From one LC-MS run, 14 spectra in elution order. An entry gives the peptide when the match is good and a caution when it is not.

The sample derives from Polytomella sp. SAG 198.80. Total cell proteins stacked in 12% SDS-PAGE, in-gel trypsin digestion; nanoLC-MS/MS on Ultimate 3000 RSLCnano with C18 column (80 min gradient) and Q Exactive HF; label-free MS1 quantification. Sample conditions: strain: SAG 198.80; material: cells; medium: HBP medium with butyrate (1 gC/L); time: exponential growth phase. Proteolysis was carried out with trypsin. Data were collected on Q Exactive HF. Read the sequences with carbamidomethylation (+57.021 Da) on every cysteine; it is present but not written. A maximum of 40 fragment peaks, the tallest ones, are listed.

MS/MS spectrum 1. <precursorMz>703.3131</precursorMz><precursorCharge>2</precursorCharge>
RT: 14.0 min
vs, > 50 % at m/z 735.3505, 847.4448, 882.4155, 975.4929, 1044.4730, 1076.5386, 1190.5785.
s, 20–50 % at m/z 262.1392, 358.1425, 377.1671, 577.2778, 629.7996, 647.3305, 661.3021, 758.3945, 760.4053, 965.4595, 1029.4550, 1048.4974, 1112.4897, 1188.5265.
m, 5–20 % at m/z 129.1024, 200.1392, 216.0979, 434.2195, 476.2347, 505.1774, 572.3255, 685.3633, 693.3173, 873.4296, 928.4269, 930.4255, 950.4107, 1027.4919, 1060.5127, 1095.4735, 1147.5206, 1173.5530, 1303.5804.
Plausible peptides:
  TDGSGGGDADFLHR at M+1 [85%]
Elemental formula: C57H85N19O23 | Theoretical neutral mass: 1403.6066 Da | Neutral mass: 1404.612 Da (M+1 peak) | Order not fixed by the main ion series: G3-S4, A9-D10, F11-R14
Matched peaks: 572.3255 (y4); 758.3945 (y6); 873.4296 (y7); 930.4255 (y8); 1044.4730 (y10); 1188.5265 (y12); 1303.5804 (y13)

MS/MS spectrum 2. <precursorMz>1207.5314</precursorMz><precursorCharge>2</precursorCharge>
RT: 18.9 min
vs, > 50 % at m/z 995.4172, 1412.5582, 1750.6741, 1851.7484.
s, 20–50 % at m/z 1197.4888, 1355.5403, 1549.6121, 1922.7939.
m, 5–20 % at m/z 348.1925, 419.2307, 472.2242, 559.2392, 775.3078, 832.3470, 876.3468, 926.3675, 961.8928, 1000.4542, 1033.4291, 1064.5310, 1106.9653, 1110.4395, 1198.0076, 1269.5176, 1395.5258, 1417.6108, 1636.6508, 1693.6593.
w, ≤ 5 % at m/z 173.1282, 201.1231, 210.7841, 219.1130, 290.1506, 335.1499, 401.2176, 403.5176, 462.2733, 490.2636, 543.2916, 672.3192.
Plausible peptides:
  SIFAAATGGSHGSASDYCLSHCR at M+2 [99%]
Elemental formula: C99H150N32O35S2 | Theoretical neutral mass: 2411.0383 Da | Neutral mass: 2413.048 Da (M+2 peak) | Order not fixed by the main ion series: S1-I2, S13-A14, S20-H21, C22-R23
Matched peaks: 173.1282 (a2); 201.1231 (b2); 219.1130 (int(FA)); 290.1506 (int(FAA)); 335.1499 (y2); 348.1925 (b3); 401.2176 (b4-H2O); 419.2307 (b4); 490.2636 (b5); 543.2916 (b6-H2O); 559.2392 (y4); 672.3192 (y5); 775.3078 (y13++); 832.3470 (y6); 926.3675 (y17++); 961.8928 (y18++); 995.4172 (y7); 1110.4395 (y8); 1197.4888 (y9); 1198.0076 (p-NH3++); 1355.5403 (y11); 1395.5258 (y12-NH3); 1412.5582 (y12); 1417.6108 (b16); 1549.6121 (y13); 1636.6508 (y14); 1693.6593 (y15); 1750.6741 (y16); 1851.7484 (y17); 1922.7939 (y18)

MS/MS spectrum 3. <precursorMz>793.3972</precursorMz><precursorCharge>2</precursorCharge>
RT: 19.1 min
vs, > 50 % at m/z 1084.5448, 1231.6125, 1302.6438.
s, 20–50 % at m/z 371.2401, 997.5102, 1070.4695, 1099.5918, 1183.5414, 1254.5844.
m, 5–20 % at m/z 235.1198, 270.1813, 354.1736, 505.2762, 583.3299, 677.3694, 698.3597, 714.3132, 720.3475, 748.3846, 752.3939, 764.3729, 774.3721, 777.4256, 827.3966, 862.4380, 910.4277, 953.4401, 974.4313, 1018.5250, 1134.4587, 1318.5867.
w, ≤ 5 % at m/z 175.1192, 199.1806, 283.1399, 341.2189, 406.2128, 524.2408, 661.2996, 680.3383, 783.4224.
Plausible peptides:
  GPQAFSGYYKDPVR at M+1 [99%]
Elemental formula: C73H105N19O21 | Theoretical neutral mass: 1583.7732 Da | Neutral mass: 1584.780 Da (M+1 peak) | Order not fixed by the main ion series: G1-Q3, G7-Y8, Y9-D11, P12-V13
Matched peaks: 175.1192 (y1); 283.1399 (b3); 354.1736 (b4); 371.2401 (y3); 777.4256 (y6); 997.5102 (y8); 1084.5448 (y9); 1231.6125 (y10); 1302.6438 (y11)

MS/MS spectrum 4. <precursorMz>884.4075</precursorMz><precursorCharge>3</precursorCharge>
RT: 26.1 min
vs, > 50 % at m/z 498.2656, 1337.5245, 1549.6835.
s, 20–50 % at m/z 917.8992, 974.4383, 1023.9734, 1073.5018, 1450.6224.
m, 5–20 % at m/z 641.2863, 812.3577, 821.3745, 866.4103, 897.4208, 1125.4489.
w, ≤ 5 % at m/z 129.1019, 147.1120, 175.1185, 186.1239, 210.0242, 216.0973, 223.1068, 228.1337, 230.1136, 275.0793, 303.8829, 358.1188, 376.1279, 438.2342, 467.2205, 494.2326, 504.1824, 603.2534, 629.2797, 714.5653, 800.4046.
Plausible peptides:
  CNTQVVIPDMTENYGASRDPPER at M+2 [90%]
Elemental formula: C109H173N33O40S2 | Theoretical neutral mass: 2648.1959 Da | Neutral mass: 2650.201 Da (M+2 peak) | Order not fixed by the main ion series: C1-N2, P8-D19, P20-E22
Matched peaks: 175.1185 (y1); 216.0973 (int(NT)); 228.1337 (int(QV)); 230.1136 (int(TQ)); 275.0793 (b2); 358.1188 (b3-H2O); 376.1279 (b3); 498.2656 (y4); 504.1824 (b4); 603.2534 (b5); 917.8992 (y16++); 974.4383 (y17++); 1023.9734 (y18++); 1073.5018 (y19++)

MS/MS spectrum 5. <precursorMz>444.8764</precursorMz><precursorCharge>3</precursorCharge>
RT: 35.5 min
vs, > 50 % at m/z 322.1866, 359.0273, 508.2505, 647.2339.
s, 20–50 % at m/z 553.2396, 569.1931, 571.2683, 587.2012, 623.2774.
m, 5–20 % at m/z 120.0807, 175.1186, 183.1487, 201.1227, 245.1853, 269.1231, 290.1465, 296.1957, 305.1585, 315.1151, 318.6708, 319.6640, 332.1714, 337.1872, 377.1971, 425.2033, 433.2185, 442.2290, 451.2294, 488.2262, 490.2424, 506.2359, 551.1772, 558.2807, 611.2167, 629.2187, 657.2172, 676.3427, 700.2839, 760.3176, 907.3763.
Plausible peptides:
  NTPIFIDGEFR with an aluminium ion in place of three protons (+23.958 Da) (unlocalised) [90%]
Neutral mass: 1331.607 Da
Matched peaks: 120.0807 (imm F); 175.1186 (y1); 305.1585 (y2-NH3); 315.1151 (y5-H2O++); 322.1866 (y2); 433.2185 (y3-H2O); 451.2294 (y3); 490.2424 (y4-H2O); 508.2505 (y4); 629.2187 (y5-H2O); 647.2339 (y5); 760.3176 (y6)

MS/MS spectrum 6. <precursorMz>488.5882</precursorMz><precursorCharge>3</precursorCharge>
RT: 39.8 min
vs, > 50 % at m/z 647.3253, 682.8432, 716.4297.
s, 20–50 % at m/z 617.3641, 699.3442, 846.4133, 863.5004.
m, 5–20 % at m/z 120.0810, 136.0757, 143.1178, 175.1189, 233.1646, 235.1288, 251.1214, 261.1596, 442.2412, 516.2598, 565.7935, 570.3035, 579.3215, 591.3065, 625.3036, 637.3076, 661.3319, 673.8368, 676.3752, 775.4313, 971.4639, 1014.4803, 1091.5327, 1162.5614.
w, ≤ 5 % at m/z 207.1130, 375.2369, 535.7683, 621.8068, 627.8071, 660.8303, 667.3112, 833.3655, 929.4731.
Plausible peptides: unassigned
Neutral mass: 1462.743 Da

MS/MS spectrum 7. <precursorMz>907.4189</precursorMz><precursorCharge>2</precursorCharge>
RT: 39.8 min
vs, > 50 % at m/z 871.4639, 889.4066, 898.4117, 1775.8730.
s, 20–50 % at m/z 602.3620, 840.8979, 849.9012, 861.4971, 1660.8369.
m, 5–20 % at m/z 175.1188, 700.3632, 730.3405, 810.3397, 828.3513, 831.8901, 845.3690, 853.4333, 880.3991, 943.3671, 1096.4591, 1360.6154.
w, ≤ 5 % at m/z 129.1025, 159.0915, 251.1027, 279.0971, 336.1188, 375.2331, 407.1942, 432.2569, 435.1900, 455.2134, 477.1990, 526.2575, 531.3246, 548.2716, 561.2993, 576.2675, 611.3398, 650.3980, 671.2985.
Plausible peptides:
  DYGVLIEDGPDAGVSLR with a potassium ion in place of a proton (+37.956 Da) (unlocalised) [90%]
Neutral mass: 1812.823 Da
Matched peaks: 175.1188 (y1); 251.1027 (a2); 279.0971 (b2); 336.1188 (b3); 375.2331 (y3); 407.1942 (a4); 435.1900 (b4); 531.3246 (y5); 548.2716 (b5); 602.3620 (y6); 700.3632 (y7-NH3); 810.3397 (b7-H2O); 828.3513 (b7); 840.8979 (y16-H2O++); 849.9012 (y16++); 871.4639 (y9); 898.4117 (p-H2O++)

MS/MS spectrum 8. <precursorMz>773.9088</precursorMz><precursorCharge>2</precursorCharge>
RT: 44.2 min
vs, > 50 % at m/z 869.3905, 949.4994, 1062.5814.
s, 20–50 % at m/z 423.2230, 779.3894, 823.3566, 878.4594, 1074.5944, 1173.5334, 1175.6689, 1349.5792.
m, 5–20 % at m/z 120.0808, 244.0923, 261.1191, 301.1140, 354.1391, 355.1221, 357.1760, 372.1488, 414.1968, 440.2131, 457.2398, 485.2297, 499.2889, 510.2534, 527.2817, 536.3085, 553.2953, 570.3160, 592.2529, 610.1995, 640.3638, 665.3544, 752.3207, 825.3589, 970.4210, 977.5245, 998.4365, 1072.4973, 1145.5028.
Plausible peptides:
  AN(+0.98)GQILAVNEIFEK [98%]
Elemental formula: C69H111N17O23 | Theoretical neutral mass: 1545.8039 Da | Error: -0.5 ppm | Neutral mass: 1545.803 Da | Order not fixed by the main ion series: A1-G3, F12-K14
Matched peaks: 120.0808 (imm F); 244.0923 (b3); 301.1140 (int(N(+0.98)GQ)); 354.1391 (b4-H2O); 355.1221 (b4-NH3); 357.1760 (int(NEI)); 372.1488 (b4); 414.1968 (int(N(+0.98)GQI)); 423.2230 (y3); 457.2398 (a5); 485.2297 (b5); 536.3085 (y4); 665.3544 (y5); 779.3894 (y6); 878.4594 (y7); 949.4994 (y8); 1062.5814 (y9); 1175.6689 (y10)

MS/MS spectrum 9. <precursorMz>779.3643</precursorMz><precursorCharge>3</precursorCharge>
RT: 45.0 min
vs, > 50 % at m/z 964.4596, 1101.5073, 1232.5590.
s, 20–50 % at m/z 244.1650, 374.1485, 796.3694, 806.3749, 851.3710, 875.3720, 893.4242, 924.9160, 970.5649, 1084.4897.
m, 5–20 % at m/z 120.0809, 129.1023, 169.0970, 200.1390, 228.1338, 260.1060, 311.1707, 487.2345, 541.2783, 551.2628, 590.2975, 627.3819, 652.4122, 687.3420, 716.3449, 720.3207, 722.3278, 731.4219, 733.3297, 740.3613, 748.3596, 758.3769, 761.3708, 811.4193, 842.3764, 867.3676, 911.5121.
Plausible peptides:
  MQNLVGVETMMHLTCTNMPK at M+1 [90%]
Elemental formula: C96H163N27O30S5 | Theoretical neutral mass: 2334.0663 Da | Neutral mass: 2335.071 Da (M+1 peak) | Order not fixed by the main ion series: M1-Q2, V5-M10, T14-C15, T16-M18, P19-K20
Matched peaks: 129.1023 (y1-H2O); 200.1390 (int(NL-CO)); 228.1338 (int(NL)); 244.1650 (y2); 260.1060 (b2); 374.1485 (b3); 487.2345 (b4); 551.2628 (y9++); 590.2975 (y5); 851.3710 (y7); 924.9160 (y16++); 964.4596 (y8); 1084.4897 (y9-NH3); 1101.5073 (y9); 1232.5590 (y10)

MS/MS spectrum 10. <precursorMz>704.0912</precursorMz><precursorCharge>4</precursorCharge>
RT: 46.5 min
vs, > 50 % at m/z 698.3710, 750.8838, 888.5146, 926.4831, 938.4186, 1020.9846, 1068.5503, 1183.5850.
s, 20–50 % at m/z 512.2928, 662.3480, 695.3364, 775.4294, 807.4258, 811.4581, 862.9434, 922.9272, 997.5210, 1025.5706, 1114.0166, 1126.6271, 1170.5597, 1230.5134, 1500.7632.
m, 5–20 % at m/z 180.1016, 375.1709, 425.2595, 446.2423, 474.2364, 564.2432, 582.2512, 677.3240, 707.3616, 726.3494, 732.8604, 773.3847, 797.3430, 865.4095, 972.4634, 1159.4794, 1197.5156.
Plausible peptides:
  IHEDSIQDMQISTDATHLITASLDR at M+3 [70%]
  IHEDSIQDMQ(+0.98)ISTDATHLITASLDR at M+2 [20%]
Either deamidation, or the instrument picked a heavier isotope.
Neutral mass: 2812.336 Da (M+3 peak)
Matched peaks, taking the likeliest candidate: 564.2432 (b5-H2O); 582.2512 (b5); 662.3480 (y6); 677.3240 (b6-H2O); 695.3364 (b6); 698.3710 (y13-H2O++); 707.3616 (y13++); 750.8838 (y14++); 775.4294 (y7); 807.4258 (y15++); 862.9434 (y16-NH3++); 888.5146 (y8); 938.4186 (b8); 1025.5706 (y9); 1126.6271 (y10); 1197.5156 (b10); 1500.7632 (y14)

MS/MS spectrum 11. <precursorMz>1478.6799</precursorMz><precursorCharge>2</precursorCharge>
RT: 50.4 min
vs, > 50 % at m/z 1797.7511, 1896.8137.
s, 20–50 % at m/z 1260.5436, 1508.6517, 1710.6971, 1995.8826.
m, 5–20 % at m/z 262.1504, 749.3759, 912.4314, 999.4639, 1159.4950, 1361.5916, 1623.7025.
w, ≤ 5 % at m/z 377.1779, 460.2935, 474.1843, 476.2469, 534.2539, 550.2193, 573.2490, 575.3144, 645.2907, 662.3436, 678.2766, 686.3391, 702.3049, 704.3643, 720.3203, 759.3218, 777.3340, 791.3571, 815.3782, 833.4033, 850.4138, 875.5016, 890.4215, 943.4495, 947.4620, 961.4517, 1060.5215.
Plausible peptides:
  GILGFTDEQVVSSDFTTCSYSSVVDSR [75%]
Neutral mass: 2955.345 Da
Matched peaks: 262.1504 (y2); 377.1779 (y3); 476.2469 (y4); 575.3144 (y5); 662.3436 (y6); 686.3391 (b7-H2O); 704.3643 (b7); 749.3759 (y7); 815.3782 (b8-H2O); 833.4033 (b8); 912.4314 (y8); 943.4495 (b9-H2O); 961.4517 (b9); 999.4639 (y9); 1060.5215 (b10); 1159.4950 (y10); 1260.5436 (y11); 1361.5916 (y12); 1508.6517 (y13); 1623.7025 (y14); 1710.6971 (y15); 1797.7511 (y16); 1896.8137 (y17); 1995.8826 (y18)

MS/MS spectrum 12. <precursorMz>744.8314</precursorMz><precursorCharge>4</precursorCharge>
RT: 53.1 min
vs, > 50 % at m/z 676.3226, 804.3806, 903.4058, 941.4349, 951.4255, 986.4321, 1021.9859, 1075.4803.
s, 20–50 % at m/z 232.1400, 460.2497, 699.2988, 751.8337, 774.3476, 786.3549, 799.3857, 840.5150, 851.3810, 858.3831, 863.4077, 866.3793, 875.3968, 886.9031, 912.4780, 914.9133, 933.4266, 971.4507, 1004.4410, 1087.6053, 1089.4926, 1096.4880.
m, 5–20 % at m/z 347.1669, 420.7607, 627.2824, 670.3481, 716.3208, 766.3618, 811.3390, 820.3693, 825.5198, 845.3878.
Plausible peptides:
  GFGHIDFETAEAAQAALEYEQSELDGR, carrying a sodium ion in place of a proton (+21.982 Da) at an undetermined site [90%]
Neutral mass: 2975.296 Da
Matched peaks: 232.1400 (y2); 347.1669 (y3); 460.2497 (y4); 627.2824 (b6); 676.3226 (y6); 716.3208 (y12++); 751.8337 (y13++); 774.3476 (b7); 804.3806 (y7); 851.3810 (y15++); 875.3968 (a8); 886.9031 (y16++); 903.4058 (b8); 933.4266 (y8); 951.4255 (y17++); 986.4321 (b9-H2O); 1004.4410 (b9); 1075.4803 (b10); 1096.4880 (y9)

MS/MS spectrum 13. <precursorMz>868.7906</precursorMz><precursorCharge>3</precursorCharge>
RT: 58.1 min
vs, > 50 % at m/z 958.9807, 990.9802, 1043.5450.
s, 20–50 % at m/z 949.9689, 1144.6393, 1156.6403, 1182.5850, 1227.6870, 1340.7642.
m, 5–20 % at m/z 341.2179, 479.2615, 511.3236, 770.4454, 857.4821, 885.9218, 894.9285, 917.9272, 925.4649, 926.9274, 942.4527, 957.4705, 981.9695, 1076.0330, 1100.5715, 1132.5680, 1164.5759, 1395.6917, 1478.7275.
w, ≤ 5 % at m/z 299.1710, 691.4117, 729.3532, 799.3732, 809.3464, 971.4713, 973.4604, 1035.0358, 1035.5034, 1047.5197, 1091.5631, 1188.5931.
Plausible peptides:
  LVQIGIPGGGAVM(+15.99)NVPLQDLVFGQK with a potassium ion in place of a proton (+37.956 Da); the site is not settled [40%]
Neutral mass: 2603.350 Da
Matched peaks: 299.1710 (int(QIG)); 341.2179 (b3); 479.2615 (y4); 511.3236 (b5); 691.4117 (y6); 942.4527 (y18++); 958.9807 (y19-CH4SO++); 981.9695 (y19-H2O++); 990.9802 (y19++); 1047.5197 (y20++); 1076.0330 (y21++); 1100.5715 (y22-CH4SO++); 1132.5680 (y22++); 1164.5759 (y10-H2O); 1182.5850 (y10); 1395.6917 (y12); 1478.7275 (y13-CH4SO)

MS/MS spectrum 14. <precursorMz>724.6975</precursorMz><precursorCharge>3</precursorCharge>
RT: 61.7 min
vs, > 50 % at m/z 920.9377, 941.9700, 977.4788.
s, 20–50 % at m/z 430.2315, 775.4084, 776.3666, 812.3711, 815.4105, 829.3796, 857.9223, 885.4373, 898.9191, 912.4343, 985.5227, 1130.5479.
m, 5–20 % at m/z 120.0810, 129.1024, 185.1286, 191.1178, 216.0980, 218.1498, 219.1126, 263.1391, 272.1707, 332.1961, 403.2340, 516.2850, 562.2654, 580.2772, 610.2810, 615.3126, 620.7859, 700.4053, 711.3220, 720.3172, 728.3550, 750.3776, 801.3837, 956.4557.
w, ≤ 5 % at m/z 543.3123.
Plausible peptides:
  AFLALAEASQFPITMLPDAK, carrying a potassium ion in place of a proton (+37.956 Da) at an undetermined site [40%]
Neutral mass: 2171.071 Da
Matched peaks: 120.0810 (imm F); 129.1024 (y1-H2O); 185.1286 (int(LA)); 191.1178 (a2); 216.0980 (int(SQ)); 218.1498 (y2); 219.1126 (b2); 332.1961 (b3); 403.2340 (b4); 430.2315 (y4); 543.3123 (y5); 775.4084 (y7); 885.4373 (y16++); 912.4343 (b9); 920.9377 (y17++); 977.4788 (y18++); 985.5227 (y9)